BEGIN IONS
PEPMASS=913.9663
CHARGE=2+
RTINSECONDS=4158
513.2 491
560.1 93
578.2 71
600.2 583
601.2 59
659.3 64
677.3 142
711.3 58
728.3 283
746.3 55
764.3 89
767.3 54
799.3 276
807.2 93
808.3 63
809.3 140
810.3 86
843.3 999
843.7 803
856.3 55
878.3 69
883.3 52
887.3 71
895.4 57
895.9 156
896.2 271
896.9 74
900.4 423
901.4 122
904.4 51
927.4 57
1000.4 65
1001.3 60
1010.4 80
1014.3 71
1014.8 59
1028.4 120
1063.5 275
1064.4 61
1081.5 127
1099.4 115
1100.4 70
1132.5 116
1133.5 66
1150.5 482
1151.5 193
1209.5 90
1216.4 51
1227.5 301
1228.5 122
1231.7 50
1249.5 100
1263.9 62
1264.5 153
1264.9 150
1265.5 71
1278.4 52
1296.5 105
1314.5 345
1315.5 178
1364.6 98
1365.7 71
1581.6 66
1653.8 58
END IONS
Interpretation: SYVLDVSYTAQSPGLAR 99%
Molecular formula: C81H127N21O27 | Share of listed intensity explained: 61% | Bonds covered: 10 of 16 | Precursor neutral mass: 1825.918 Da | Residues the ladder does not order: S1-L4, P13-L15, A16-R17
Peak annotations: 513.2: y5; 560.1: b5-H2O; 578.2: b5; 600.2: y6; 601.2: y6 13C; 659.3: b6-H2O; 677.3: b6; 711.3: y7-NH3; 728.3: y7; 746.3: b7-H2O; 764.3: b7; 799.3: y8; 883.3: y9-NH3; 900.4: y9; 901.4: y9 13C; 927.4: b8; 1000.4: a9; 1010.4: b9-H2O; 1028.4: b9; 1063.5: y10; 1064.4: y10 13C; 1081.5: b10-H2O; 1099.4: b10; 1100.4: b10 13C; 1132.5: y11-H2O; 1150.5: y11; 1151.5: y11 13C; 1209.5: b11-H2O; 1227.5: b11; 1228.5: b11 13C; 1249.5: y12; 1296.5: b12-H2O; 1314.5: b12; 1315.5: b12 13C; 1364.6: y13; 1365.7: y13 13C; 1581.6: b15

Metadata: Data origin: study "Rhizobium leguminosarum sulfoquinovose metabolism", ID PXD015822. The sample was taken from Rhizobium cf. leguminosarum. Experimental condition: material: whole cell lysate; treatment: sulfoquinovose. Proteolytic enzyme: trypsin. Acquisition: CID on LTQ Orbitrap Elite. Fragment m/z values are accurate only to about 0.5.